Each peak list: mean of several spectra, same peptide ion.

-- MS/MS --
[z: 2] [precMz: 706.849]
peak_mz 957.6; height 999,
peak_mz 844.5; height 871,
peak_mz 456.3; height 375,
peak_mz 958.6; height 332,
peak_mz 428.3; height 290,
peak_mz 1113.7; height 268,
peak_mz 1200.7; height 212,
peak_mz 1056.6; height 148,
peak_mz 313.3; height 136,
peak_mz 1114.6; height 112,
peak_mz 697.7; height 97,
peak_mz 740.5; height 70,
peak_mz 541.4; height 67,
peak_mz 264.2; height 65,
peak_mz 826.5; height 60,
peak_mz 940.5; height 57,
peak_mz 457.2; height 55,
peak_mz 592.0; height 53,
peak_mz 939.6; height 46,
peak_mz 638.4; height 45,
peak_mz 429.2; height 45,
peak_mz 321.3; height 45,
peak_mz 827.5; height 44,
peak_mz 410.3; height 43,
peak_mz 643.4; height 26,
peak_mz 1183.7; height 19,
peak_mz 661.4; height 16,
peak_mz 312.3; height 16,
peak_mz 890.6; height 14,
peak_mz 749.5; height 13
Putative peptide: DPSGVLSPHSFNR - 99%
Mods: none
Formula: C61H93N19O20
Residues whose order the peaks leave open: D1-P2, S7-H9, S10-R13
Explained peaks:
a(5): 428.3
b(5): 456.3
b(5)+i: 457.2
a(6): 541.4
y(11)-H2O²⁺: 592.0
b(7)-H2O: 638.4
y(5)-NH3: 643.4
prec-H2O²⁺: 697.7
y(6)-NH3: 740.5
y(7)-H2O: 826.5
y(7): 844.5
b(9): 890.6
y(8)-H2O: 939.6
y(8)-NH3: 940.5
y(8): 957.6
y(8)+i: 958.6
y(9): 1056.6
y(10): 1113.7
y(10)+i: 1114.6
y(11)-NH3: 1183.7
y(11): 1200.7

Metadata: Species of origin: Zea mays. Tandem mass spectra were obtained by HCD. Low-resolution MS/MS; allow 0.5 m/z on fragment masses.